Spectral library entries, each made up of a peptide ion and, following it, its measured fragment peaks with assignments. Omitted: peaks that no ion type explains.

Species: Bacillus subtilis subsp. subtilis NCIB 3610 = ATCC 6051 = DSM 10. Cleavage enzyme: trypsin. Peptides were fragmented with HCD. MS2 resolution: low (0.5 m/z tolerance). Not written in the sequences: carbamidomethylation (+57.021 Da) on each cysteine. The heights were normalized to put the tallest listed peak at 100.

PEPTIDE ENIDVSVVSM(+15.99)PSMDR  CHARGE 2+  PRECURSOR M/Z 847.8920
226.05  50% b(2)-H2O
244.07  77% b(2)
339.16  35% b(3)-H2O
357.09  13% b(3)
454.08  54% b(4)-H2O
472.13  40% b(4)
571.32  13% b(5)
605.19  100% y(5)
606.11  20% y(5) 13C
640.16  11% b(6)-H2O
938.30  48% y(8)
939.16  20% y(8) 13C
1037.39  27% y(9)
1124.50  59% y(10)
1125.53  15% y(10) 13C
Probability: 0.98